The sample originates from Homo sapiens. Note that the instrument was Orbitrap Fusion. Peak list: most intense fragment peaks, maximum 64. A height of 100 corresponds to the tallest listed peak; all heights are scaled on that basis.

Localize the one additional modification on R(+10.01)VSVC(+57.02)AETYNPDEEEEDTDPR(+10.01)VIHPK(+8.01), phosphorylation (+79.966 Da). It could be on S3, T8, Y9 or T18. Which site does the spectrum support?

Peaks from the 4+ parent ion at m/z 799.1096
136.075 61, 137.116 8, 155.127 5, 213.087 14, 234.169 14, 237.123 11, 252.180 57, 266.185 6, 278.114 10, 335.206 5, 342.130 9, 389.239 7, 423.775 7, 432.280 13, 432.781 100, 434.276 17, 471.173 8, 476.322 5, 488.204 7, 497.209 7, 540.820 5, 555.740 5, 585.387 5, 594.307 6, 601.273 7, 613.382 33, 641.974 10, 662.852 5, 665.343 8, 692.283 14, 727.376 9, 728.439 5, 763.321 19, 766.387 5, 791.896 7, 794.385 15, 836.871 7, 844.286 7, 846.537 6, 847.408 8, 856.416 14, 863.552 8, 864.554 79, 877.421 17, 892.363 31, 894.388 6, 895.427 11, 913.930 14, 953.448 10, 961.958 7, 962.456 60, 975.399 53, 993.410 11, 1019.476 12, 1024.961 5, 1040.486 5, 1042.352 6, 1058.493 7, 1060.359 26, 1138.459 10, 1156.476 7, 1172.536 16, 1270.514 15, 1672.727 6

What is seen for b(5) at 692.283, b(6) at 763.321 and b(7) at 892.363 fits S3 and does not fit T8. ion(s): b(5) at 692.283, b(6) at 763.321 and b(7) at 892.363 | fits: S3 | does not fit: Y9. It is S3, and not T18, that fits b(6) at 763.321, b(7) at 892.363 and y(16) 2+ at 962.456. Assigned site S3: R(+10.01)VS(+79.97)VC(+57.02)AETYNPDEEEEDTDPR(+10.01)VIHPK(+8.01).

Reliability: 99%
Explained peaks:
  432.781 y(7) 2+
  864.554 y(7)
  136.075 Imm-Y
  962.456 y(16) 2+
  252.180 y(2)
  975.399 b(8)-H2O
  613.382 PR(+10.01)VIH internal
  892.363 b(7)
  763.321 b(6)
  434.276 b(4)-H3PO4
  1172.536 b(10)-H3PO4
  1270.514 b(10)
  794.385 b(7)-H3PO4
  856.416 y(14) 2+
  913.930 y(15) 2+
  692.283 b(5)
  213.087 PD internal
  234.169 y(2)-H2O
  1019.476 y(17) 2+
  895.427 b(8)-H3PO4
  993.410 b(8)
  641.974 y(16) 3+
  278.114 YN internal
  1138.459 b(9)-H2O
  953.448 y(16)-H2O 2+
  342.130 PDE internal
  727.376 y(12) 2+
  665.343 b(6)-H3PO4
  471.173 PDEE internal
  847.408 y(14)-H2O 2+
  137.116 y(1)-H2O
  791.896 y(13) 2+
  389.239 y(3)
  1156.476 b(9)
  1058.493 b(9)-H3PO4
  488.204 b(8)-H2O 2+
  497.209 b(8) 2+
  266.185 b(2)
  594.307 b(5)-H3PO4
  335.206 b(3)-H3PO4
  476.322 PR(+10.01)VI internal
  540.820 y(9) 2+
  662.852 y(11) 2+
  155.127 y(1)